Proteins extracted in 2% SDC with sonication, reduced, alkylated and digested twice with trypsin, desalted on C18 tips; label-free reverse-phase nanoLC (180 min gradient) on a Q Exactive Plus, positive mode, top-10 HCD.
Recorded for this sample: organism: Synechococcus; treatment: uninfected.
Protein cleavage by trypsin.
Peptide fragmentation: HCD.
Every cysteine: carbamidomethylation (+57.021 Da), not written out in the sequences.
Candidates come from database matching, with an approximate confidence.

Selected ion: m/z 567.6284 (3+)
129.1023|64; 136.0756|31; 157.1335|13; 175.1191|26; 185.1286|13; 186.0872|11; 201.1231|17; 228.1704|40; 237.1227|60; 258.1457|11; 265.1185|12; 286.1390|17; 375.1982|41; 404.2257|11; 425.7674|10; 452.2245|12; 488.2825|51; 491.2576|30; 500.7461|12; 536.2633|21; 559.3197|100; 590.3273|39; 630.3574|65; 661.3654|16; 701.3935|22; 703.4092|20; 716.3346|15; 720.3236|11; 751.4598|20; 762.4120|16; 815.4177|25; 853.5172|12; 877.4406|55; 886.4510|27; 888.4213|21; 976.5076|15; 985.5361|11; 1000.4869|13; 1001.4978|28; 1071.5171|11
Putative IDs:
* TYSQHVVANAAALAER | confident
Matched intensity: 51%
Bonds covered: 8 of 15
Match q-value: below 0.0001
Observed mass: 1699.863 Da
Residues the ladder does not order: T1-Y2, S3-V6, V7-N9, A14-E15
Fragment assignments:
| m/z | ion |
|---|---|
| 559.3197 | y5 |
| 630.3574 | y6 |
| 237.1227 | a2 |
| 488.2825 | y4 |
| 375.1982 | y3 |
| 136.0756 | Imm-Y |
| 175.1191 | y1 |
| 701.3935 | y7 |
| 536.2633 | b10++ |
| 716.3346 | b6 |
| 1000.4869 | b9 |
| 157.1335 | internal AL-CO |
| 185.1286 | internal AL |
| 265.1185 | b2 |
| 452.2245 | internal SQHV |
| 500.7461 | b9++ |
| 1071.5171 | b10 |
| 186.0872 | internal AN |
| 985.5361 | y10 |